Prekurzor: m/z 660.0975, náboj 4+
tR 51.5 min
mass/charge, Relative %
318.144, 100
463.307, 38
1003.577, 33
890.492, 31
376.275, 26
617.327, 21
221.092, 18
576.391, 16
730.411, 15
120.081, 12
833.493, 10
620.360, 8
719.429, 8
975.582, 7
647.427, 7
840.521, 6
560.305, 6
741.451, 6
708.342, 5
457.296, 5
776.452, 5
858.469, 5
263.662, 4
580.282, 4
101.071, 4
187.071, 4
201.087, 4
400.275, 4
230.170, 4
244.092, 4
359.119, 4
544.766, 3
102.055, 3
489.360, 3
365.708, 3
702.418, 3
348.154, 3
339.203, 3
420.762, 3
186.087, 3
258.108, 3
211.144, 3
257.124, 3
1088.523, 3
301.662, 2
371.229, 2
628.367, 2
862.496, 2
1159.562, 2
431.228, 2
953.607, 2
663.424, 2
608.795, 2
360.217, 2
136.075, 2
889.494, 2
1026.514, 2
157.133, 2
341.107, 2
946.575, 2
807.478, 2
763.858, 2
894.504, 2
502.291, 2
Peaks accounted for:
- 101.07: imm. Q
- 102.06: imm. E
- 120.08: imm. F
- 230.17: tag ion
- 244.09: internal-DAG
- 257.12: internal-AGQ
- 258.11: internal-GEA
- 348.15: internal-AEF
- 359.12: internal-QDD
- 376.28: y1
- 400.28: b2
- 463.31: y2
- 560.31: b3
- 576.39: y3
- 617.33: b4
- 647.43: y4
- 702.42: a5
- 730.41: b5
- 833.49: y6
- 858.47: b6
- 946.58: y7
- 1088.52: b8
- 1159.56: b9
Assignment: (tmt)-GLC(cam)GLQDDAGQAEFLGEALSK(tmt) - firm
Mods: a TMT 6/10/11-plex tag on the N-terminus, carbamidomethylation on C3 and a TMT 6/10/11-plex tag on K21
Molecular formula: C108[13C]8H187N27[15N]2O38S
Mass error: +3.3 ppm
Matched intensity: 39%
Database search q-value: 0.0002
Protein's organism: Oceanidesulfovibrio marinus
Measured neutral mass: 2636.361 Da

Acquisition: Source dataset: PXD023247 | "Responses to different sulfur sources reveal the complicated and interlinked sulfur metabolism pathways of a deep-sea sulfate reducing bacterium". Sampled organism(s): Oceanidesulfovibrio marinus. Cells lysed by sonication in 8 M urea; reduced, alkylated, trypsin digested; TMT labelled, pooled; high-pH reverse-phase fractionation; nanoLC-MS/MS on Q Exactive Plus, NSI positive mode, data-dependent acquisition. Conditions of this sample: run type: fraction series; strain: CS1; material: cells. For digestion, trypsin was used. Tandem mass spectra were obtained on Q Exactive Plus by means of HCD fragmentation.